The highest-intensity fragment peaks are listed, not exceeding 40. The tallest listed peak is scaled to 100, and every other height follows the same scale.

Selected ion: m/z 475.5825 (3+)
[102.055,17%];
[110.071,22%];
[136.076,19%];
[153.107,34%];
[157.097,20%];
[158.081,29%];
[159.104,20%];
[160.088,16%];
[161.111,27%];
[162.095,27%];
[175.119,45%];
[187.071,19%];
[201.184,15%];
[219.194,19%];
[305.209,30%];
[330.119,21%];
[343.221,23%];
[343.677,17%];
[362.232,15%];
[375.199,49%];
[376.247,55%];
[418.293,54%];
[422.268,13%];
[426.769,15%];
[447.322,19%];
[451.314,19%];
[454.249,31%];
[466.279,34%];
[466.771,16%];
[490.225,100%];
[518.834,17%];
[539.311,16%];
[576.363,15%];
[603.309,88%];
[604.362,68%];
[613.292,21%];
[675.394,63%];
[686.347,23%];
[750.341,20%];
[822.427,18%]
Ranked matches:
1. [iTRAQ8plex]-LGEAM[Oxidation]IDAER - near certain, 99%
Modified residues: an iTRAQ 8-plex tag on the N-terminus and oxidation on M5; Formula: C52[13C]7H101N16[15N]O21S; Backbone bonds with an ion: 7 of 9; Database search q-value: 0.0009; From protein: Uncharacterized protein (PTTT1_LOCUS230, A0A8J9RYJ4); Taxon: Phaeodactylum tricornutum; Precursor neutral mass: 1423.726 Da
Interpreted peaks: 102.055 = imm. E, 175.119 = y1, 187.071 = internal GE, 375.199 = y3, 418.293 = b1, 447.322 = a2, 454.249 = precursor-CH4SO(3+), 490.225 = y4, 576.363 = a3, 603.309 = y5, 604.362 = b3, 675.394 = b4, 686.347 = y6-CH4SO, 750.341 = y6, 822.427 = b5

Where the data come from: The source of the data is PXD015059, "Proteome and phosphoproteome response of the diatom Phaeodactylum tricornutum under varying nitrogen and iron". The sample was prepared from Phaeodactylum tricornutum. Experimental condition: material: cells. Peptides were generated by digestion with trypsin. Measured on LTQ Orbitrap Velos.